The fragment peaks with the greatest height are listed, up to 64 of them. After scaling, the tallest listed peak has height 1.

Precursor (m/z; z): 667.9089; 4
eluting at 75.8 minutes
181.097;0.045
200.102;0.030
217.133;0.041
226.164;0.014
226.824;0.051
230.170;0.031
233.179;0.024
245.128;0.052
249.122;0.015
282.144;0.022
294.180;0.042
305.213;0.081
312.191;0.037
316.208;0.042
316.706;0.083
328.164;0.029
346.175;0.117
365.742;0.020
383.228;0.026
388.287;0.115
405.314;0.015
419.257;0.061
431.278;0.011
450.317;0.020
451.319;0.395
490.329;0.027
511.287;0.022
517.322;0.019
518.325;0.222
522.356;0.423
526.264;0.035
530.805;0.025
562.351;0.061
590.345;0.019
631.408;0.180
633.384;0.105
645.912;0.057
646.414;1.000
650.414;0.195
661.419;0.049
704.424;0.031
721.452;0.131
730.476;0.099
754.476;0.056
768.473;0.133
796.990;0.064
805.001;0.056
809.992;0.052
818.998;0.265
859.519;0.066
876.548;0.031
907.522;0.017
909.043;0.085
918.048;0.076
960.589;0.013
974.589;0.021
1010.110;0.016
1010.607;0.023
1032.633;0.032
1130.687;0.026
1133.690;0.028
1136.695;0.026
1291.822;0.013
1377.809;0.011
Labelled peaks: 451.319 = y1, 226.164 = y1++, 522.356 = y2, 650.414 = y3, 721.452 = y4, 1032.633 = y7, 1133.690 = y8, 1377.809 = y10, 419.257 = b1, 518.325 = b2, 631.408 = b3, 730.476 = b4, 859.519 = b5, 1291.822 = b6, 646.414 = b6++, 768.473 = b8++, 818.998 = b9++, 918.048 = b11++, 974.589 = b12++, 1010.110 = b13++, 633.384 = y3-NH3, 704.424 = y4-NH3, 1010.607 = y13-H2O++, 809.992 = b9-H2O++, 909.043 = b11-H2O++, 490.329 = a2, 200.102 = int. AQ, 217.133 = int. PF-CO, 245.128 = int. PF, 249.122 = int. FT, 294.180 = int. PTL-H2O, 312.191 = int. PTL, 328.164 = int. PFT-H2O, 346.175 = int. PFT, 383.228 = int. PTLA, 511.287 = int. PTLAQ, 562.351 = int. EK[+304.2071], 661.419 = int. VEK[+304.2071], 305.213 = cleaved tag
What it could be: {"[+304.2071]-NVLVEK[+304.2071]PFTPTLAQAK[+304.2071]": "99%"}
Chemical formula: C105[13C]21H209N23[15N]6O32; Theoretical neutral mass: 2667.6145 Da; Error: -3.0 ppm; Matched intensity: 82%; Bonds covered: 13 of 15; Stretches of unproven order: P7-F8, P10-T11

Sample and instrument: Digested with trypsin. The experiment used Orbitrap Fusion Lumos as its mass spectrometer.